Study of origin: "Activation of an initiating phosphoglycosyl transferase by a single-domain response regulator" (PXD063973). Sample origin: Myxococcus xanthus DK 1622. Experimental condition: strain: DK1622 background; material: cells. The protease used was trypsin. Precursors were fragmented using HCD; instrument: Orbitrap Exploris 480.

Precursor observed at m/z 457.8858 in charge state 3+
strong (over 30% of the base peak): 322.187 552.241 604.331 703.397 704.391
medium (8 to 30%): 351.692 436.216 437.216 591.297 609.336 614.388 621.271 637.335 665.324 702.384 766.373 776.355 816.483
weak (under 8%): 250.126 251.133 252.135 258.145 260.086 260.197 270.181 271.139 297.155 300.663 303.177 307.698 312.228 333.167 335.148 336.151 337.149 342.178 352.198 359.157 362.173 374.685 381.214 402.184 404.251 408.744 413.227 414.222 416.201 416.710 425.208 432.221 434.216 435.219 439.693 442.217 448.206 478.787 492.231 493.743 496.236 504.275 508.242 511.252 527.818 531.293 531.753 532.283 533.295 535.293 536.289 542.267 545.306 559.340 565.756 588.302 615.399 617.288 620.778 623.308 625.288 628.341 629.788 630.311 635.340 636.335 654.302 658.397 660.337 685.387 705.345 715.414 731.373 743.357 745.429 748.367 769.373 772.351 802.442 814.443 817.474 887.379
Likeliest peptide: LQDKDFDEFSK
Posterior probability: 90%
Mods: none
Chemical formula: C61H90N14O22
Mass error: +0.1 ppm
Bond coverage: 7 of 10
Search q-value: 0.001
From protein: Phosphate/phosphite/phosphonate ABC transporter substrate-binding protein (MXAN_4560, Q1D3P5)
Location: 272-282
Taxon: Myxococcus xanthus
Precursor neutral mass: 1370.636 Da
Stretches of unproven order: D7-E8, F9-K11
Labelled peaks:
m/z 621.271: y10-NH3++
m/z 620.778: y10-H2O++
m/z 565.756: y9++
m/z 887.379: y7
m/z 629.788: y10++
m/z 772.351: y6
m/z 508.242: y8++
m/z 625.288: y5
m/z 381.214: y3
Probably co-isolated: VLVAESGLK, 2+, precursor 458.28. Ions: y2 260.197, b3 312.228, y4 404.251, y5 533.295, y6 604.331, y7 703.397, y8 816.483